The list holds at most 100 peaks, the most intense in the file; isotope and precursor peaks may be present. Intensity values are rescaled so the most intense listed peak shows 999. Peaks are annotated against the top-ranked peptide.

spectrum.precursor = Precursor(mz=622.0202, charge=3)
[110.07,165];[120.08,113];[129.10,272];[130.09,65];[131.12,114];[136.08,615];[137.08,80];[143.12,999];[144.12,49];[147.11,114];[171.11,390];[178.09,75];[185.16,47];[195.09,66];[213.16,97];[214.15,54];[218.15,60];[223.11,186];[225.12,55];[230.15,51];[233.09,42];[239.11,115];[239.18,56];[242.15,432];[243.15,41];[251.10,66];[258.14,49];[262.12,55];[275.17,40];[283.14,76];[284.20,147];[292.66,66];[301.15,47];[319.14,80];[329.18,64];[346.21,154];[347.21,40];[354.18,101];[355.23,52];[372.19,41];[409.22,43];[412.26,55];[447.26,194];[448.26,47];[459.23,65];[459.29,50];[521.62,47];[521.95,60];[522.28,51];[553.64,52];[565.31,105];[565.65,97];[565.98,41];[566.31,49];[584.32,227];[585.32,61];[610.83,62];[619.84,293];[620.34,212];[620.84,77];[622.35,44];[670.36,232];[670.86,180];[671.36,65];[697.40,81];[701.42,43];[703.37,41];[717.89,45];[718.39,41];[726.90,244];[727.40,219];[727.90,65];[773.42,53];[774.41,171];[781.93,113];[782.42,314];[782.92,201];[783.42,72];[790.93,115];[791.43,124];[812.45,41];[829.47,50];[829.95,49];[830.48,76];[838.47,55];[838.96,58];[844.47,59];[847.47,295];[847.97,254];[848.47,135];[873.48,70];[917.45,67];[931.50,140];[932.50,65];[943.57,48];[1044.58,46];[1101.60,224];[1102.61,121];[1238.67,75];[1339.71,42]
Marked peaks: 147.11 y1; 218.15 y2; 346.21 y3; 447.26 y4; 584.32 y5; 292.66 y5^2; 697.40 y6; 844.47 y7; 931.50 y8; 1044.58 y9; 1101.60 y10; 1238.67 y11; 619.84 y11^2; 1339.71 y12; 670.36 y12^2; 726.90 y13^2; 790.93 y14^2; 847.47 y15^2; 565.31 y15^3; 171.11 b2; 284.20 b3; 412.26 b4; 129.10 y1-H2O; 130.09 y1-NH3; 329.18 y3-NH3; 566.31 y5-H2O; 610.83 y11-H2O^2; 717.89 y13-H2O^2; 781.93 y14-H2O^2; 782.42 y14-NH3^2; 838.47 y15-H2O^2; 143.12 a2; 195.09 HG internal; 214.15 LQ-CO internal; 239.11 TH internal; 242.15 LQ internal; 258.14 GLS internal; 283.14 TQA-H2O internal; 301.15 TQA internal; 355.23 ILQ internal; 409.22 ITHG internal; 110.07 immonium H; 120.08 immonium F; 144.12 a2 M+1; 243.15 LQ internal M+1; 347.21 y3 M+1; 448.26 y4 M+1; 565.65 y15^3 M+1; 565.98 y15^3 M+2; 585.32 y5 M+1; 620.34 y11^2 M+1; 620.84 y11^2 M+2; 670.86 y12^2 M+1; 671.36 y12^2 M+2; 718.39 y13-H2O^2 M+1; 727.40 y13^2 M+1; 727.90 y13^2 M+2; 782.92 y14-NH3^2 M+1; 783.42 y14-NH3^2 M+2; 791.43 y14^2 M+1; 838.96 y15-H2O^2 M+1; 847.97 y15^2 M+1; 848.47 y15^2 M+2; 932.50 y8 M+1; 1102.61 y10 M+1
Candidate peptides:
#1 GILQITHGLSFLHTQAK 0.99
PTMs: none
Formula: C85H138N24O23
Error: +1.1 ppm
Bonds covered: 15 of 16
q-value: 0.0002
Protein: Kinase-like protein (A0A0F7SP44)
Position in protein: 154-170
Precursor neutral mass: 1863.039 Da

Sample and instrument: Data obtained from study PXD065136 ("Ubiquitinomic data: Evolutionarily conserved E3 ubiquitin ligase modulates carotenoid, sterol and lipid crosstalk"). Organism of origin: Phaffia rhodozyma. Experimental condition: strain: CBS 6938; genotype: wild type; material: cells; time: 12 h culture; extract: K-ε-GG ubiquitin remnant peptide enrichment. Proteins were digested with trypsin. How were the spectra acquired? On Q Exactive HF-X, using HCD.